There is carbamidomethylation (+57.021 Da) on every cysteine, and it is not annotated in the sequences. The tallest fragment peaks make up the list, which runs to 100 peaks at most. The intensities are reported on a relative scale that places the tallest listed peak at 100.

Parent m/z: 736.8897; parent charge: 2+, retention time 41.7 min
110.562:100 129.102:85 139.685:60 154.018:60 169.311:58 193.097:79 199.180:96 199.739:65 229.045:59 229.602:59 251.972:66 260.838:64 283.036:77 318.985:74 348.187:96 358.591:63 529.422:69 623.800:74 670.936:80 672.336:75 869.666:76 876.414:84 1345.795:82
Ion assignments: [(348.19, "y3"), (129.10, "y1-H2O")]
Rank 1: KPAPKTANETSNSK (0.60) or none of these (0.40)
Precursor neutral mass: 1471.765 Da

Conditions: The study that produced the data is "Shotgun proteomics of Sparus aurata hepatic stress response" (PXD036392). The sample analysed here came from Sparus aurata. Experimental condition: material: liver; trial: net handling; time: 45 days. enzyme=trypsin. Acquired on Q Exactive.